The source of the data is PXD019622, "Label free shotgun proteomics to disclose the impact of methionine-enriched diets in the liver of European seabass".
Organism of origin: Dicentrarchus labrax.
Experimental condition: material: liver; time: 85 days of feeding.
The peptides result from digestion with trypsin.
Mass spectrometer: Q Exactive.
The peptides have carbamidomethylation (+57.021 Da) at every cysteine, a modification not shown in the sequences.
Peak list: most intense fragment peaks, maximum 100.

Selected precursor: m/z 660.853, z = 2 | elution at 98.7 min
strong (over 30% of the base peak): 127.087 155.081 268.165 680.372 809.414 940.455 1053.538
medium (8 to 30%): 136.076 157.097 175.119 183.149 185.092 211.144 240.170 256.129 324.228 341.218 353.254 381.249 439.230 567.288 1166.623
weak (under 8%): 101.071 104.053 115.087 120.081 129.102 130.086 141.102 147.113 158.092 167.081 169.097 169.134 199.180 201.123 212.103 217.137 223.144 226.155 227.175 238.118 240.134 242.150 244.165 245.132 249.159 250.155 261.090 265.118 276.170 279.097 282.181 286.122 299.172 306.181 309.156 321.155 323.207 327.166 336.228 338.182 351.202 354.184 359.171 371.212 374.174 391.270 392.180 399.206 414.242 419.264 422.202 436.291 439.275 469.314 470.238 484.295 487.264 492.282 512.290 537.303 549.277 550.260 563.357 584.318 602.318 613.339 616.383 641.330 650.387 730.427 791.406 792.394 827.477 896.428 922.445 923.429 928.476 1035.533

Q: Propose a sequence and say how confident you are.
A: GPILMELQTYR, 0.90; or GPIIMELQTYR, 0.05

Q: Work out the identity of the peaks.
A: 175.119 (y1+) | 338.182 (y2+) | 439.230 (y3+) | 567.288 (y4+) | 680.372 (y5+) | 809.414 (y6+) | 940.455 (y7+) | 1053.538 (y8+) | 1166.623 (y9+) | 155.081 (b2+) | 268.165 (b3+) | 381.249 (b4+) | 512.290 (b5+) | 641.330 (b6+) | 158.092 (y1-NH3+) | 321.155 (y2-NH3+) | 422.202 (y3-NH3+) | 549.277 (y4-H2O+) | 550.260 (y4-NH3+) | 791.406 (y6-H2O+) | 792.394 (y6-NH3+) | 922.445 (y7-H2O+) | 923.429 (y7-NH3+) | 1035.533 (y8-H2O+) | 250.155 (b3-H2O+) | 127.087 (a2+) | 240.170 (a3+) | 353.254 (a4+) | 484.295 (a5+) | 613.339 (a6+) | 183.149 (internal-PI-CO) | 199.180 (internal-IL-CO) | 211.144 (internal-PI) | 217.137 (internal-LM-CO) | 227.175 (internal-IL) | 242.150 (internal-LQ) | 245.132 (internal-LM) | 261.090 (internal-ME) | 265.118 (internal-TY) | 324.228 (internal-PIL) | 374.174 (internal-LME) | 101.071 (imm Q) | 104.053 (imm M) | 136.076 (imm Y)

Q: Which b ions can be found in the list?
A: b2, b3, b4, b5 and b6.

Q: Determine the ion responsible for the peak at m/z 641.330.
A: The signal at m/z 641.330 is annotated b6+: the first 6 residues (GPILME), charge 1+.

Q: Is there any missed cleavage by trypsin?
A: The peptide contains none.

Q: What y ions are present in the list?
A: y1, y2, y3, y4, y5, y6, y7, y8 and y9.